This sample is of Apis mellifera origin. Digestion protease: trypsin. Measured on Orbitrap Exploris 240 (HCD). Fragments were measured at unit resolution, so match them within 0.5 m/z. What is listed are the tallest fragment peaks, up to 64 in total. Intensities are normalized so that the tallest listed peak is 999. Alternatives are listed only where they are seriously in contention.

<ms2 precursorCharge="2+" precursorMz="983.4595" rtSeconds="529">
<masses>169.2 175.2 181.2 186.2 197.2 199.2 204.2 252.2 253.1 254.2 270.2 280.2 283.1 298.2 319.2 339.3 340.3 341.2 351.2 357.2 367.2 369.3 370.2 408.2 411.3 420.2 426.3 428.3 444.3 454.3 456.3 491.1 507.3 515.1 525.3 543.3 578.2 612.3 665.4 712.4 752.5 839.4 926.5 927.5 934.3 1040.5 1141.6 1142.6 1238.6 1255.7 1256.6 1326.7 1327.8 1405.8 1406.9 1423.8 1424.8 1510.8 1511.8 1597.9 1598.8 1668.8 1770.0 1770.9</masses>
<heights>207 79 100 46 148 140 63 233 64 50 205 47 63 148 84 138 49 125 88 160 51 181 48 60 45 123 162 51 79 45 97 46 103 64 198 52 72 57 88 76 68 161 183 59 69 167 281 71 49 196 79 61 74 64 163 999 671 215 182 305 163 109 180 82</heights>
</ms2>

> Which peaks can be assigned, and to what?
a2 (169.2), y1 (175.2), b2 (197.2), a3 (270.2), b3-18 (280.2), b3 (298.2), y3 (319.2), a4 (341.2), b4-18 (351.2), b4 (369.3), b4 iso1 (370.2), y4 (420.2), a5 (428.3), b5 (456.3), b6-18 (525.3), b6 (543.3), a7 (612.3), y7 (665.4), y15^2+ (712.4), y8 (752.5), y9 (839.4), y10 or b10 (926.5), y20^2+ (934.3), y11 (1040.5), y12 (1141.6), y12 iso1 (1142.6), y13-17 (1238.6), y13 (1255.7), y13 iso1 (1256.6), y14 (1326.7), y15-18 (1405.8), y15 (1423.8), y15 iso1 (1424.8), y16 (1510.8), y16 iso1 (1511.8), y17 (1597.9), y17 iso1 (1598.8), y18 (1668.8), y19 (1770.0), y19 iso1 (1770.9)

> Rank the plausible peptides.
VPTASSPANTNSSSSSATGSR
ID confidence: high, 99%
Next best: none found

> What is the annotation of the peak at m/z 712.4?
The identity of the m/z 712.4 peak is y15^2+: the last 15 residues (PANTNSSSSSATGSR), charge 2+.

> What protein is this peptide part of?
Protein alan shepard (LOC409893, A0A7M7IF57), residues 181 to 201.

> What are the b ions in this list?
b2, b3, b4, b5 and b6.

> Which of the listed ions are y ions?
y1, y3, y4, y7, y8, y9, y11, y12, y13, y14, y15, y16, y17, y18, y19 and y20.